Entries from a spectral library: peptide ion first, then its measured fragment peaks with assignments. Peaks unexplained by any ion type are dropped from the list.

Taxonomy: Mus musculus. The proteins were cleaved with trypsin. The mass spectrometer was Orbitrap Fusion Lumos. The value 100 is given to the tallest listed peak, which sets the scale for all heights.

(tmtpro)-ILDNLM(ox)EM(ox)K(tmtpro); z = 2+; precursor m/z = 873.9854
(305.214; 52) = cleaved tag
(390.303; 49) = a1
(418.298; 100) = b1
(451.319; 40) = y1
(503.387; 4) = a2
(531.382; 33) = b2
(534.357; 33) = y2-CH4SO
(598.356; 9) = y2
(646.409; 65) = b3
(663.399; 20) = y3-CH4SO
(727.397; 12) = y3
(923.516; 8) = y5-CH4SO
(956.570; 18) = b6-CH4SO
(1020.566; 9) = b6
(1037.561; 19) = y6-CH4SO
(1085.615; 21) = b7-CH4SO
(1121.623; 4) = a7
(1149.613; 9) = b7
(1152.587; 10) = y7-CH4SO
(1232.651; 6) = b8-CH4SO
(1265.670; 14) = y8-CH4SO
How sure: 0.99